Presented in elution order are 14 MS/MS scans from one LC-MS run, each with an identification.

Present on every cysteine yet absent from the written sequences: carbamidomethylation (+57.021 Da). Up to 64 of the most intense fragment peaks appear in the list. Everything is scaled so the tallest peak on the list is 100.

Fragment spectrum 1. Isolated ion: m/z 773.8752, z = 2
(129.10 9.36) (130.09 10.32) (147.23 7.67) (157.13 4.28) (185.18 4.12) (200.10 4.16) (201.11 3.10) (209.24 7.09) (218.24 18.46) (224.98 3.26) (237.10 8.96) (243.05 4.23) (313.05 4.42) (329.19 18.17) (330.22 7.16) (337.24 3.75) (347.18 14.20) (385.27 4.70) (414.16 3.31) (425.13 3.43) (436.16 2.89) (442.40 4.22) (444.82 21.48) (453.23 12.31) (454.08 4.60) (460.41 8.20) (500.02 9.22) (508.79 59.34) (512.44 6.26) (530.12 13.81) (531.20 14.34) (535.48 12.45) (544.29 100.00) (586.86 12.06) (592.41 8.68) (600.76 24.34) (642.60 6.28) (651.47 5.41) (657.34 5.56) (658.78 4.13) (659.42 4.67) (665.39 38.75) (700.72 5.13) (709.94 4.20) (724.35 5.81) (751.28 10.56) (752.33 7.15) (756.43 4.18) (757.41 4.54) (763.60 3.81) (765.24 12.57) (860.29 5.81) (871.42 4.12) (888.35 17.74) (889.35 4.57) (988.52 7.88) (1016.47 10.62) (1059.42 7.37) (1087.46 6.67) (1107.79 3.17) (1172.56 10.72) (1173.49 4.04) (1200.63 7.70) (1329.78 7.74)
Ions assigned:
y1: 147.23
y2: 218.24
y3: 347.18
y4: 460.41
y5: 531.20
y6: 659.42
b6: 751.28
b7: 888.35
b7 2+: 444.82
b8: 1016.47
b8 2+: 508.79
b9: 1087.46
b9 2+: 544.29
b10: 1200.63
b10 2+: 600.76
b11 2+: 665.39
y1-NH3: 130.09
y2-H2O: 200.10
y3-H2O: 329.19
b7-NH3: 871.42
a8: 988.52
a9: 1059.42
a10: 1172.56
a1 or y1-H2O: 129.10
b7 isotope: 889.35
ID: RYNEGMHQAIEAK - very high

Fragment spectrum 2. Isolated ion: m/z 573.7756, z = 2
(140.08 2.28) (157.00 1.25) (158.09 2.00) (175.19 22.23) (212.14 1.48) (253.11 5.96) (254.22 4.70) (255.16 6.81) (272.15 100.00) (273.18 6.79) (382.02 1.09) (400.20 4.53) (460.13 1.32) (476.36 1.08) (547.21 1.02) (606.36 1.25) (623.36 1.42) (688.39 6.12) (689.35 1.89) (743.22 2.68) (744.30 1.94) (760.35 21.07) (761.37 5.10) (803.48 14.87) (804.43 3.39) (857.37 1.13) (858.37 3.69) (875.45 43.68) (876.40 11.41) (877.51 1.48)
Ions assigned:
y1: 175.19
y2: 272.15
b2: 253.11
b3: 400.20
b4: 547.21
b6: 760.35
b7: 875.45
y1-NH3: 158.09
y2-NH3: 255.16
b6-NH3: 743.22
b7-H2O: 857.37
b7-NH3: 858.37
b6 isotope: 761.37
b7 isotope: 876.40
ID: DHFFGRDPR - very high

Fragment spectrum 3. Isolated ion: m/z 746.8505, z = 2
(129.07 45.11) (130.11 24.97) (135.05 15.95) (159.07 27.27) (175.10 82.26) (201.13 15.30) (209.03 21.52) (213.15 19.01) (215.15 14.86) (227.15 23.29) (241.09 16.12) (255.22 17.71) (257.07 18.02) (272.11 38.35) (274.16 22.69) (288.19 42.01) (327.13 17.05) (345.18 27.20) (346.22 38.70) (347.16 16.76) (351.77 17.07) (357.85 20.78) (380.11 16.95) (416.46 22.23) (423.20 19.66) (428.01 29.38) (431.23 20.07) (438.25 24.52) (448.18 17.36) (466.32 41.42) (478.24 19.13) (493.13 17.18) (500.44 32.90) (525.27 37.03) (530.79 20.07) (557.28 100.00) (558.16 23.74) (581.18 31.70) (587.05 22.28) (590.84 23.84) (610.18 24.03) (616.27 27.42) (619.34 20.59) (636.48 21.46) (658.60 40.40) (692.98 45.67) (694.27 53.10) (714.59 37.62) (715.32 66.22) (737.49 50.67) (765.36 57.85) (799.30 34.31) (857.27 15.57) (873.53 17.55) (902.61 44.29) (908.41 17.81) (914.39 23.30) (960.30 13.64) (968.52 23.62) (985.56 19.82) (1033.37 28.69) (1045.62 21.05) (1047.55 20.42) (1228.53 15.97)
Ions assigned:
y1: 175.10
y2: 272.11
y5: 557.28
y6: 694.27
y7: 765.36
y8: 902.61
y9 2+: 525.27
b2: 201.13
b7: 799.30
b9: 1033.37
a8: 908.41
precursor-H2O 2+: 737.49
Imm-W: 159.07
y5 isotope: 558.16
ID: LSGWM[+15.9949]HAHPGMPR - very high

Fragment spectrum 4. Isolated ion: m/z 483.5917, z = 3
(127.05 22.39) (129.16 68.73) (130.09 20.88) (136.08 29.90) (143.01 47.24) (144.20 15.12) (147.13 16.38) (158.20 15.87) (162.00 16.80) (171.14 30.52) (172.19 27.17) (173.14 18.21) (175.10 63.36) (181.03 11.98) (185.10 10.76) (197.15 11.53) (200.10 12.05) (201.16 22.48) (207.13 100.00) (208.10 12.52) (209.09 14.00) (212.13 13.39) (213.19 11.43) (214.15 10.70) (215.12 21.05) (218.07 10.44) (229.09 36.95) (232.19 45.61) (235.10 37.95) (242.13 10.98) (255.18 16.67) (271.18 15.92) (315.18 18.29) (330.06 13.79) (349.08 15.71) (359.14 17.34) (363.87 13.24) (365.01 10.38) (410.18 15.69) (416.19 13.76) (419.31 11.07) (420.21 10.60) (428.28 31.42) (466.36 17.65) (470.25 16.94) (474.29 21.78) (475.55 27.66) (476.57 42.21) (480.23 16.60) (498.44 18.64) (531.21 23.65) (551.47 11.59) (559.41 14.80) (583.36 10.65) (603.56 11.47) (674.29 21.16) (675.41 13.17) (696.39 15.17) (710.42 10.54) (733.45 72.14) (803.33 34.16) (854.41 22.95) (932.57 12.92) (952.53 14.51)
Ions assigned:
y1: 175.10
y2: 232.19
y5: 559.41
y6: 696.39
y8: 854.41
y9 2+: 476.57
b2: 171.14
y2-NH3: 215.12
a6: 470.25
a2 or b3 2+: 143.01
ID: AVNGGVPSAHVIDGR - very high

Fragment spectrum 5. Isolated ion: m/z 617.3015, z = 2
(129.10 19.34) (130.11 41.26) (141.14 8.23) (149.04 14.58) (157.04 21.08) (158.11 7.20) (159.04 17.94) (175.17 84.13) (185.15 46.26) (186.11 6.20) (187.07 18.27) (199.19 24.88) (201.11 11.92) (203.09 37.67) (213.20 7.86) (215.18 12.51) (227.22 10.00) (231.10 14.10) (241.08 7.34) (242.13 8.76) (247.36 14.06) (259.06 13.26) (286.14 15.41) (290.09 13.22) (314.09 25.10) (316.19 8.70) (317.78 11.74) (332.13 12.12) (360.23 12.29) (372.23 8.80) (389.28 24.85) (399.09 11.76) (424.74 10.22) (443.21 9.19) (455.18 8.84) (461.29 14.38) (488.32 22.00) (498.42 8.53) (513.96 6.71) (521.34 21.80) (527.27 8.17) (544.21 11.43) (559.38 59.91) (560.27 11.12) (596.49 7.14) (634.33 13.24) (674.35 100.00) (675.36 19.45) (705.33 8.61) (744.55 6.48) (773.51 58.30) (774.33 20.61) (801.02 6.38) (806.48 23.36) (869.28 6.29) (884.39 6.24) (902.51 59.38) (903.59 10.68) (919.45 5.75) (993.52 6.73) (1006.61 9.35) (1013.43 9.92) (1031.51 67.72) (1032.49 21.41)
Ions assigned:
y2: 290.09
y3: 389.28
y4: 488.32
y5: 559.38
y6: 674.35
y7: 773.51
y8: 902.51
y9: 1031.51
b2: 203.09
b3: 332.13
b4: 461.29
y3-NH3: 372.23
y8-H2O: 884.39
b2-H2O: 185.15
b3-H2O: 314.09
b4-H2O: 443.21
y1 or a2: 175.17
y7 isotope: 774.33
y8 isotope: 903.59
y9 isotope: 1032.49
ID: TTEEVDAVVDR - very high

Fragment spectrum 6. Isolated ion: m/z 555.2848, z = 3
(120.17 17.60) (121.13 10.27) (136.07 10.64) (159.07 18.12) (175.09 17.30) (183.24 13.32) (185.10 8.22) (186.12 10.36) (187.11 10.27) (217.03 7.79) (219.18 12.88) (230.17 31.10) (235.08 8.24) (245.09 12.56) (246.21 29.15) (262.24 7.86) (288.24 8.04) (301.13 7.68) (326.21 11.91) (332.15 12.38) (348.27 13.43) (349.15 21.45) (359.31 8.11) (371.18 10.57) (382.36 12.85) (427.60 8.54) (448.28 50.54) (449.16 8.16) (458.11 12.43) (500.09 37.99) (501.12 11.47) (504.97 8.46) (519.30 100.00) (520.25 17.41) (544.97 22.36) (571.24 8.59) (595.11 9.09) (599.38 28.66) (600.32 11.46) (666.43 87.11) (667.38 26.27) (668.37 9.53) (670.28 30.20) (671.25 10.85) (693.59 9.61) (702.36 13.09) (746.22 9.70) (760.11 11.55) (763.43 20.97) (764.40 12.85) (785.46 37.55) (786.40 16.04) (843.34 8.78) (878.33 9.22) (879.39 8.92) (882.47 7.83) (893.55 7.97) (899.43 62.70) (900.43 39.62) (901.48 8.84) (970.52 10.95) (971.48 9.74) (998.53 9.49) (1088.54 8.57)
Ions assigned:
y1: 175.09
y2: 262.24
y3: 349.15
y4: 448.28
y5: 519.30
y6: 666.43
b3: 371.18
b3 2+: 186.12
b5: 599.38
b6: 670.28
b7: 785.46
b8: 899.43
b9: 998.53
y2-NH3: 245.09
y3-NH3: 332.15
b8-NH3: 882.47
b9 2+ or b4: 500.09
Imm-F: 120.17
y4 isotope: 449.16
y5 isotope: 520.25
b5 isotope: 600.32
y6 isotope: 667.38
b6 isotope: 671.25
b7 isotope: 786.40
b8 isotope: 900.43
ID: RVDEVADNVFAVSSR - very high

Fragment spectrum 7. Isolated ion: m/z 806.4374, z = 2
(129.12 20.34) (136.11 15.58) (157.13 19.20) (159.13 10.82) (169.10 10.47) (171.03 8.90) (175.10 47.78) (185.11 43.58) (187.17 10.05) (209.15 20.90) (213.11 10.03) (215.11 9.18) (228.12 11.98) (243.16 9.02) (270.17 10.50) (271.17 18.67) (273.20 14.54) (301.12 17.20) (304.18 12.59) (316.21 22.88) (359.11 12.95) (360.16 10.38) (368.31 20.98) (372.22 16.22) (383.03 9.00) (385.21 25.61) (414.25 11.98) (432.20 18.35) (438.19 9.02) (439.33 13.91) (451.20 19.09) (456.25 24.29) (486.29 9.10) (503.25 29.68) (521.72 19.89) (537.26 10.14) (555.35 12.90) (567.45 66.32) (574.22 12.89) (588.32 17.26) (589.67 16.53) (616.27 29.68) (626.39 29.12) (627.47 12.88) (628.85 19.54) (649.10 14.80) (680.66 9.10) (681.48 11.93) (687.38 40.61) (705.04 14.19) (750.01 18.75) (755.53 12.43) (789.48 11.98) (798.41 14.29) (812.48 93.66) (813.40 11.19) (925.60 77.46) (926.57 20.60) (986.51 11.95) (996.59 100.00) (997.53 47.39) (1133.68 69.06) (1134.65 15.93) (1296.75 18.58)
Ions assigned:
y1: 175.10
y3: 385.21
y4: 456.25
y5: 555.35
y6: 626.39
y7: 755.53
y8: 812.48
y9: 925.60
y10: 996.59
y11: 1133.68
y11 2+: 567.45
y12: 1296.75
y12 2+: 649.10
y14 2+: 750.01
b2: 185.11
b3: 316.21
b5: 616.27
b6: 687.38
b9: 986.51
y2-H2O: 270.17
y2-NH3: 271.17
y4-H2O: 438.19
y5-H2O: 537.26
a4: 451.20
a5: 588.32
a2 or y1-H2O: 157.13
Imm-Y: 136.11
y6 isotope: 627.47
y8 isotope: 813.40
y9 isotope: 926.57
y10 isotope: 997.53
y11 isotope: 1134.65
ID: IAMYHALGEAVAPIR - very high

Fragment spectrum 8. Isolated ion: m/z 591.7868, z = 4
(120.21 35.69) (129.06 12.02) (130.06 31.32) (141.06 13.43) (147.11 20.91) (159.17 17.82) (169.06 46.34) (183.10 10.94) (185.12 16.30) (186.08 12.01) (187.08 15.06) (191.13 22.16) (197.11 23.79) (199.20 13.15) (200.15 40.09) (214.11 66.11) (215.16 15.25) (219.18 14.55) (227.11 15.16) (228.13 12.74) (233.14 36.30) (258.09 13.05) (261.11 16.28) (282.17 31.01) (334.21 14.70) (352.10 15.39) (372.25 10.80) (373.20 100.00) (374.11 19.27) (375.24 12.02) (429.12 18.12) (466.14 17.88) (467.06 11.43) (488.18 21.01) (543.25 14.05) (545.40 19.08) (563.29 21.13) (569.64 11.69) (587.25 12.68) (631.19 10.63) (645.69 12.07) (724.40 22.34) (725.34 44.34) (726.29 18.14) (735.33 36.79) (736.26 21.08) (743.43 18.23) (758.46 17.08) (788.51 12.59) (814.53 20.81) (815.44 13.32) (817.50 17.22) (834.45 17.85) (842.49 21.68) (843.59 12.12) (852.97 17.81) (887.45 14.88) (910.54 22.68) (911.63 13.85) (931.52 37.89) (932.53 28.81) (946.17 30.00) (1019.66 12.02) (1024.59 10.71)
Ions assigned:
y1: 147.11
y3: 373.20
y3 2+: 187.08
y4: 488.18
y5: 587.25
y6: 724.40
y13 2+: 817.50
y14 2+: 852.97
y15 2+: 910.54
y16 2+: 946.17
y17 2+: 1019.66
b2: 214.11
y1-H2O: 129.06
y1-NH3: 130.06
y2-H2O: 258.09
b2-NH3: 197.11
b5 or y13 3+: 545.40
Imm-F: 120.21
Imm-W: 159.17
y3 isotope: 374.11
ID: VNLFADATEDHQWIHVDPEK - very high

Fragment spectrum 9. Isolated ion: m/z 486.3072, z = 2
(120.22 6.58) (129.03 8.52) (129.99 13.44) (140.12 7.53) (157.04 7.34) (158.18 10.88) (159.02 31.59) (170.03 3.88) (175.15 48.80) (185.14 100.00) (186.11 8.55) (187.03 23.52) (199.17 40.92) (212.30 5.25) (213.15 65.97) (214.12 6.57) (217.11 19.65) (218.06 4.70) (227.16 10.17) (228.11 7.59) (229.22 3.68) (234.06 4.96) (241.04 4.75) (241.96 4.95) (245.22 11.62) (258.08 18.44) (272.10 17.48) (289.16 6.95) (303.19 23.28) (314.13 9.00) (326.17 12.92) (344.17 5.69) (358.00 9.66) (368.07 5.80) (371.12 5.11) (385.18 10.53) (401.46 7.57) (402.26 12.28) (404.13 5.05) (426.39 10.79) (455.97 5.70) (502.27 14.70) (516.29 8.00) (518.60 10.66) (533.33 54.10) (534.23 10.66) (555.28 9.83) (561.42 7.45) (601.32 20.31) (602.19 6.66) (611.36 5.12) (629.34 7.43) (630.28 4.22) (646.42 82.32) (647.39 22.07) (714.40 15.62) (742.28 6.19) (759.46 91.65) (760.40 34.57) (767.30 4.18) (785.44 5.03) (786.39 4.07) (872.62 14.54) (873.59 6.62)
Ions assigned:
y1: 175.15
y2: 289.16
y3: 402.26
y4: 533.33
y5: 646.42
y6: 759.46
y7: 872.62
b2: 213.15
b3: 326.17
y1-H2O: 157.04
y1-NH3: 158.18
y2-NH3: 272.10
y3-NH3: 385.18
y4-NH3: 516.29
y5-NH3: 629.34
a2: 185.14
y4 isotope: 534.23
y5 isotope: 647.39
y6 isotope: 760.40
y7 isotope: 873.59
ID: VLILMLNR - very high

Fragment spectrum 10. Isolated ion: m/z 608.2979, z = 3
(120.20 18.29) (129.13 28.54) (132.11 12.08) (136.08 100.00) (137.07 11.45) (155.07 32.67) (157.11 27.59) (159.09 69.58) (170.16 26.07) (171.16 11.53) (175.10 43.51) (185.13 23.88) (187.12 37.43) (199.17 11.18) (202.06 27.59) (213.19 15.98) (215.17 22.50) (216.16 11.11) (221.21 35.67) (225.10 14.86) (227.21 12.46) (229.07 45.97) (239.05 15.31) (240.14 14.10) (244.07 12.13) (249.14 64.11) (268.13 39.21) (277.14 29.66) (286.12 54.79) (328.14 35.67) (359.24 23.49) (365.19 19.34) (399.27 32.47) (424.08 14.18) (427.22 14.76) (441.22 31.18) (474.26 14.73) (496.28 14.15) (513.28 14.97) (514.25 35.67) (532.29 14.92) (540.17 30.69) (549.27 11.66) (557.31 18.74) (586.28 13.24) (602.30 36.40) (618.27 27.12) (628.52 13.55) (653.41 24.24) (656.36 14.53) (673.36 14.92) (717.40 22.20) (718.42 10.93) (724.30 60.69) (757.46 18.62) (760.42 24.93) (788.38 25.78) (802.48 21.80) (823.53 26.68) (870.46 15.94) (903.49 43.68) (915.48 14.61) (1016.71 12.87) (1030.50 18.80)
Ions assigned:
y1: 175.10
y3: 441.22
y3 2+: 221.21
y4: 540.17
y5: 653.41
y6: 724.30
y7: 823.53
b2: 277.14
b13 2+: 760.42
y1-H2O: 157.11
a2: 249.14
precursor-H2O 3+: 602.30
Imm-F: 120.20
Imm-Y: 136.08
ID: YLFENSDMVALVHER - very high

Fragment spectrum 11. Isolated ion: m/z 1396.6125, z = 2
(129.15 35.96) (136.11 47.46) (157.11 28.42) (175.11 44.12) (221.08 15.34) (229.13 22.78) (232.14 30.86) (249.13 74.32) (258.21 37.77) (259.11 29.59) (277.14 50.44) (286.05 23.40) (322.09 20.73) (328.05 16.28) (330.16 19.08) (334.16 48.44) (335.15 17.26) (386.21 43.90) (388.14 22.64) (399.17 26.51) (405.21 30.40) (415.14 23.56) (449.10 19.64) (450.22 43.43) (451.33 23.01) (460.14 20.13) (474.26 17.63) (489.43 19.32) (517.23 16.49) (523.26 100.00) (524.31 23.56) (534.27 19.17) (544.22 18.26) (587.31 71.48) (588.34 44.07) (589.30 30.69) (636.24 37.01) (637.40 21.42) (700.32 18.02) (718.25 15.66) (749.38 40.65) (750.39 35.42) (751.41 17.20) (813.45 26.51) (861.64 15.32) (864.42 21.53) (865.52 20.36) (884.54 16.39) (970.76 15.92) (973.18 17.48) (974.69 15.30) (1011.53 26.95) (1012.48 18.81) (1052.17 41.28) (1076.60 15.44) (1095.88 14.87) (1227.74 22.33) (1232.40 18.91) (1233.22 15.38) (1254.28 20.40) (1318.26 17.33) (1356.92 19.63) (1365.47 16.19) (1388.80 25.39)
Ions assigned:
y1: 175.11
y2: 322.09
y3: 450.22
y4: 587.31
y5: 700.32
y6: 813.45
b2: 277.14
b3: 334.16
b9: 1012.48
y1-H2O: 157.11
b4-H2O: 415.14
b5-H2O: 544.22
a2: 249.13
a4: 405.21
a5: 534.27
Imm-Y: 136.11
ID: LYGVEESAYSNEDEMFDLIHQM[+15.9949]R - high

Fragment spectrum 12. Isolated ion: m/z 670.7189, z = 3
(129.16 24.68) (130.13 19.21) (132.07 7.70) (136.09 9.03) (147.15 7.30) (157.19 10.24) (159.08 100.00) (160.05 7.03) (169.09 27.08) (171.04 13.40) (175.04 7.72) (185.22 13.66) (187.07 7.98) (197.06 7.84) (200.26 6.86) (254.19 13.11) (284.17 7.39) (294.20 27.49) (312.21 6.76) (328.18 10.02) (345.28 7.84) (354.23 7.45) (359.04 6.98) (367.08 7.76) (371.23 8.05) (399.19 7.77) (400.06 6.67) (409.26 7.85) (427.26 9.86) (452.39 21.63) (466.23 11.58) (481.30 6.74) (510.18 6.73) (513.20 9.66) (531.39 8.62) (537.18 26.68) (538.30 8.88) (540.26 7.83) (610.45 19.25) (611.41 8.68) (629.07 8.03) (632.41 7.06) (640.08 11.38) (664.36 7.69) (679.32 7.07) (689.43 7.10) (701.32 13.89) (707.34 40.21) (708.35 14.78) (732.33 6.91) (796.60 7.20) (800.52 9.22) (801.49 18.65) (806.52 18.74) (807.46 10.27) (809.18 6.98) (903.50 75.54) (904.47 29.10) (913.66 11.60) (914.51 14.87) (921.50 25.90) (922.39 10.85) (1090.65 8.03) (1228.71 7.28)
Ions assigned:
y1: 147.15
y2: 294.20
y3: 409.26
y4: 466.23
y5: 537.18
y8: 806.52
y9: 903.50
y13 2+: 701.32
b2: 171.04
b3: 284.17
b6: 610.45
b9: 921.50
b16 2+: 801.49
y1-H2O: 129.16
y6-H2O: 632.41
a5: 481.30
y9 2+ or b9-H2O 2+: 452.39
y7 or b7: 707.34
Imm-W: 159.08
y5 isotope: 538.30
b6 isotope: 611.41
y8 isotope: 807.46
y9 isotope: 904.47
b9 isotope: 922.39
ID: IGLKPTPLTWPVGIAGDFK - very high

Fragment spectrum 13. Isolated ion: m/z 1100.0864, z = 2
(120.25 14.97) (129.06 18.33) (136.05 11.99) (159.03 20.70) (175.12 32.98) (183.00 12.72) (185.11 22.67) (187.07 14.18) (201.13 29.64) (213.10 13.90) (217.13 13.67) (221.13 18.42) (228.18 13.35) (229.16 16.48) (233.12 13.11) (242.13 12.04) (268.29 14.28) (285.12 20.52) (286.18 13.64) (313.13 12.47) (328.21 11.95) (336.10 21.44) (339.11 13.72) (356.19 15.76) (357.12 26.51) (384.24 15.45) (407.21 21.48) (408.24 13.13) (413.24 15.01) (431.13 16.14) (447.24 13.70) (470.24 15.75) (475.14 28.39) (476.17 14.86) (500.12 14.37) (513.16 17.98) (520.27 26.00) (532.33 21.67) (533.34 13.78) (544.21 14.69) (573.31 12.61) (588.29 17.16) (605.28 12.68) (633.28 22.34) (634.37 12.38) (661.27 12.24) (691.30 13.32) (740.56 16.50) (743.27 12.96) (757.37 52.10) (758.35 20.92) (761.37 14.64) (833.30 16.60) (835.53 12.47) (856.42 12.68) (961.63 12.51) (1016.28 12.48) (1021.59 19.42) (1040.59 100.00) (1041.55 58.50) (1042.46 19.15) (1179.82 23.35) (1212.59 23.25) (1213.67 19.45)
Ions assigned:
y1: 175.12
y5: 573.31
y7: 757.37
y10: 1040.59
y12: 1212.59
b2: 221.13
b3: 336.10
b4: 407.21
b5: 520.27
b6: 633.28
a6: 605.28
b9-H2O or y8: 856.42
Imm-Y: 136.05
y7 isotope: 758.35
y10 isotope: 1041.55
y12 isotope: 1213.67
ID: GYDAILLGAIGDPSVPSGVLER - very high

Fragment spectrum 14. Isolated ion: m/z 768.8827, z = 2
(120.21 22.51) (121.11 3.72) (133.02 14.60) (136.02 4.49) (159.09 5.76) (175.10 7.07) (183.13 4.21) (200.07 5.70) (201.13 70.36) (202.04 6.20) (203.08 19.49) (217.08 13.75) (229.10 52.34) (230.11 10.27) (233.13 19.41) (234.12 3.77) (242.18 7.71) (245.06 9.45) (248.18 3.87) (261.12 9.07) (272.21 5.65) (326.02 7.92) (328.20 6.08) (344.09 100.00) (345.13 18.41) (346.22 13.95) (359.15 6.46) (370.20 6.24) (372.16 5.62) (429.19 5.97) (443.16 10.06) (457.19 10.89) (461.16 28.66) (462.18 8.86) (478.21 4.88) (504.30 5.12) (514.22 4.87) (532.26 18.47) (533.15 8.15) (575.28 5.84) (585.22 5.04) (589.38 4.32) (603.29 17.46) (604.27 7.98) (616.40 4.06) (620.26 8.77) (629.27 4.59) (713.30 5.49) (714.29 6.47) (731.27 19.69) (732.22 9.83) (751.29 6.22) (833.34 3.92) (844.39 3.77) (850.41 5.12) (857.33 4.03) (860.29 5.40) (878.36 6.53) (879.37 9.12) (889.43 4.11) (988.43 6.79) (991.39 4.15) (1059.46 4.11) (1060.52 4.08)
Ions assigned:
y2: 203.08
y4: 478.21
y6: 620.26
b2: 229.10
b3: 344.09
b4: 457.19
b9: 988.43
b10: 1059.46
y4-NH3: 461.16
y5-NH3: 532.26
y6-NH3: 603.29
b3-H2O: 326.02
a2: 201.13
a4: 429.19
a8: 889.43
Imm-F: 120.21
y4-NH3 isotope: 462.18
y5-NH3 isotope: 533.15
y6-NH3 isotope: 604.27
ID: DLDLPFTDAAQFLA - very high

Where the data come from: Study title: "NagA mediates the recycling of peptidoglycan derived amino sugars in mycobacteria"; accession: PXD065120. Species: Mycolicibacterium smegmatis. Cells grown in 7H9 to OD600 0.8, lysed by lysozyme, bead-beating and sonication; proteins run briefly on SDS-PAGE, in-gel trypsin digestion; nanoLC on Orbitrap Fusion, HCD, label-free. Recorded for this sample: material: whole cells; medium: Middlebrook 7H9; time: mid-exponential phase (OD600 0.8); genotype: nagA deletion mutant. Enzyme: trypsin. Analysis was carried out on Orbitrap Fusion. Fragment masses are of low resolution, good to about 0.5 m/z.